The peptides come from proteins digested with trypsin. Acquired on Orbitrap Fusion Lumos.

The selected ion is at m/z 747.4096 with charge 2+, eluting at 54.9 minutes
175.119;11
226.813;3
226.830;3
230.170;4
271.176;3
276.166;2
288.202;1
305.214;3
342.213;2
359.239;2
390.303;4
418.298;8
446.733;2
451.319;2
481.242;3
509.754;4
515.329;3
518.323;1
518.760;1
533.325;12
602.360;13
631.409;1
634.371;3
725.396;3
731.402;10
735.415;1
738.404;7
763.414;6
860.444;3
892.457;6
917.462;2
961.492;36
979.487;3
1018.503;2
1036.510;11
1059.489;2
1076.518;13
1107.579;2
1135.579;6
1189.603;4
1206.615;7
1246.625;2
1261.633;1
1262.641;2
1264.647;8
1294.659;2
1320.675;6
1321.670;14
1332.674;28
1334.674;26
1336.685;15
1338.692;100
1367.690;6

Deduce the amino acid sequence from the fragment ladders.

From precursor m/z 747.4096 and charge 2+, the neutral mass comes to 1492.805 Da.

Starting from water plus a proton (19.018), the y series reads from the C-terminus:
y1 175.119: +156.101 = R
y2 288.202: +113.083 = L/I
y3 359.239: +71.037 = A
y 515.329: +156.090 = a mass that would fit R, or G + V
y 602.360: +87.031 = S
y 731.402: +129.042 = E
y 860.444: +129.042 = E
y 961.492: +101.048 = T
y 1076.518: +115.026 = D
From: last y ion; to: whole peptide (MH+); difference: 417.29 = L/I with the terminal +304.21

Stepping through the b ions from the N-terminus, beginning from a proton (1.007):
b1 418.298: +417.291 = L/I with the terminal +304.21
b2 533.325: +115.027 = D
b3 634.371: +101.046 = T
b4 763.414: +129.043 = E
b5 892.457: +129.043 = E
b6 979.487: +87.030 = S
b7 1036.510: +57.023 = G
b8 1135.579: +99.069 = V
b9 1206.615: +71.036 = A
What remains between the final b ion and the whole peptide (MH+, less water)? 269.19 = a mass that would fit L/I + R

The assignment is (tmtpro)-LDTEESGVALR, and calculation gives its mass as 1492.806 Da. These steps cannot tell L from I.

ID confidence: very high
Fragment matches: y1 = 175.119, y2 = 288.202, y3 = 359.239, y5 = 515.329, y6 = 602.360, y7 = 731.402, y8 = 860.444, y9 = 961.492, y10 = 1076.518, b1 = 418.298, b2 = 533.325, b3 = 634.371, b4 = 763.414, b5 = 892.457, b6 = 979.487, b7 = 1036.510, b8 = 1135.579, b9 = 1206.615, y2-NH3 = 271.176, y3-NH3 = 342.213, y10-NH3 = 1059.489, b7-H2O = 1018.503, a1 = 390.303, a4 = 735.415, a8 = 1107.579, p-H2O^2+ = 738.404, tag ion = 305.214